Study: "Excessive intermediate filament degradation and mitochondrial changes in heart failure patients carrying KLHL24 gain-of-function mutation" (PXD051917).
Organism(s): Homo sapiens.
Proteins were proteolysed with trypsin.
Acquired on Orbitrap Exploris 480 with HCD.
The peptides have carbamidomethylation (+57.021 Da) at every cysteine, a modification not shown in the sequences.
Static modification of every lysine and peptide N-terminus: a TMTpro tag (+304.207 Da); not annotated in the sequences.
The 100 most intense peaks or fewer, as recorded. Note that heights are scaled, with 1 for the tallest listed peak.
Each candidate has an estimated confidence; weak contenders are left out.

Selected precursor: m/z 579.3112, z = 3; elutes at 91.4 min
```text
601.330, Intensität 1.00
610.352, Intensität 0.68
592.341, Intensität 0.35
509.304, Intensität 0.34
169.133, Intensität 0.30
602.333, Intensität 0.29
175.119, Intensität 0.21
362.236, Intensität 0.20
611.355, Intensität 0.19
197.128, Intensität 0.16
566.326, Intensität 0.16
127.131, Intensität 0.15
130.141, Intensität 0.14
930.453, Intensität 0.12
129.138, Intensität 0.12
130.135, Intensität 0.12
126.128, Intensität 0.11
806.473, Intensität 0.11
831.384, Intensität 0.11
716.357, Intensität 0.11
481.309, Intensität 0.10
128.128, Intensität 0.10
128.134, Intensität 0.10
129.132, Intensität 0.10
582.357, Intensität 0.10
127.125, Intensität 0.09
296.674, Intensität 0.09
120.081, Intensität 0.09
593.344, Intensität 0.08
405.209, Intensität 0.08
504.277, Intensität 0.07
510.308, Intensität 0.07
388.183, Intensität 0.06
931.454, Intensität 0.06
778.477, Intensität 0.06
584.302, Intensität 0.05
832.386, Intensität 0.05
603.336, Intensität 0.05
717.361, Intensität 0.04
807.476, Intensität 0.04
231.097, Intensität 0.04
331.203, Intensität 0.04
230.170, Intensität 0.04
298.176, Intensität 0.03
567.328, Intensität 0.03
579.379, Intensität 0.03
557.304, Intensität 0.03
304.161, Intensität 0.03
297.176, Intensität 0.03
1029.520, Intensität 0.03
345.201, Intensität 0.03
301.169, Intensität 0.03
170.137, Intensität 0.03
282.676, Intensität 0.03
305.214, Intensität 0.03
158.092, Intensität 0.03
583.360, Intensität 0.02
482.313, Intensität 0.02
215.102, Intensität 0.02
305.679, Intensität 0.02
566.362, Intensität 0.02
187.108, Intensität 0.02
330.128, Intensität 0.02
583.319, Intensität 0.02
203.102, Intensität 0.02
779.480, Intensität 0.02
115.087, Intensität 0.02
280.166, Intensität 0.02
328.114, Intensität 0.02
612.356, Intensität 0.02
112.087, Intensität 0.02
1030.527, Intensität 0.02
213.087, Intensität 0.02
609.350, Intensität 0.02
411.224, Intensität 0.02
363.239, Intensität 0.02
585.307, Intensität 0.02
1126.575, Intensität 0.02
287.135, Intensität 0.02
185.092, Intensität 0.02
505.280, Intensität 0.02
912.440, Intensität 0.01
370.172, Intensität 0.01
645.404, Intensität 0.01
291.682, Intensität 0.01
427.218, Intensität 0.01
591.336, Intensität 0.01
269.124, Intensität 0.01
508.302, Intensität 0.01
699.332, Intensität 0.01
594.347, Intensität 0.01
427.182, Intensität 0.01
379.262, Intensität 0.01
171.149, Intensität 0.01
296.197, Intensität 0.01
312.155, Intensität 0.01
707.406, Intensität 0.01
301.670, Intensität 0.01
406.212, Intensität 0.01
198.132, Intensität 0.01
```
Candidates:
  GFTPVVDDPVTER: 99%
Mods: only the fixed ones
Molecular formula: C71[13C]7H123N17[15N]2O25
Share of listed intensity explained: 91%
Backbone bonds with an ion: 12 of 12
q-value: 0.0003
Source protein: Nebulette (NEBL, O76041)
Position in protein: 796-808
Organism: Homo sapiens
Marked peaks: 175.119 [y1]; 304.161 [y2]; 405.209 [y3]; 504.277 [y4]; 601.330 [y5]; 301.169 [y5^2]; 716.357 [y6]; 831.384 [y7]; 930.453 [y8]; 1029.520 [y9]; 1126.575 [y10]; 362.236 [b1]; 509.304 [b2]; 610.352 [b3]; 707.406 [b4]; 806.473 [b5]; 158.092 [y1-17]; 287.135 [y2-17]; 388.183 [y3-17]; 583.319 [y5-18]; 584.302 [y5-17]; 699.332 [y6-17]; 912.440 [y8-18]; 592.341 [b3-18]; 481.309 [a2]; 582.357 [a3]; 778.477 [a5]; 169.133 [int PV-28]; 185.092 [int DP-28]; 187.108 [int VD-28]; 197.128 [int PV]; 203.102 [int TE-28]; 213.087 [int DP]; 215.102 [int VD]; 231.097 [int TE]; 280.166 [int TPV-18]; 296.197 [int PVV]; 298.176 [int TPV]; 312.155 [int DPV]; 328.114 [int DDP]; 330.128 [int VDD]; 411.224 [int PVVD]; 427.182 [int VDDP]; 427.218 [int PVTE]; 112.087 [Imm-R-17]; 120.081 [Imm-F]; 305.214 [intact tag]; 126.128 [reporter ion]; 127.125 [reporter ion]; 127.131 [reporter ion]; 128.128 [reporter ion]; 128.134 [reporter ion]; 129.132 [reporter ion]; 129.138 [reporter ion]; 130.135 [reporter ion]; 130.141 [reporter ion]; 170.137 [int PV-28 isotope]; 198.132 [int PV isotope]; 301.670 [y5^2 isotope]; 363.239 [b1 isotope]; 406.212 [y3 isotope]; 482.313 [a2 isotope]; 505.280 [y4 isotope]; 510.308 [b2 isotope]; 583.360 [a3 isotope]; 585.307 [y5-17 isotope]; 593.344 [b3-18 isotope]; 594.347 [b3-18 2nd isotope]; 602.333 [y5 isotope]; 603.336 [y5 2nd isotope]; 611.355 [b3 isotope]; 612.356 [b3 2nd isotope]; 717.361 [y6 isotope]; 779.480 [a5 isotope]; 807.476 [b5 isotope]; 832.386 [y7 isotope]; 931.454 [y8 isotope]; 1030.527 [y9 isotope]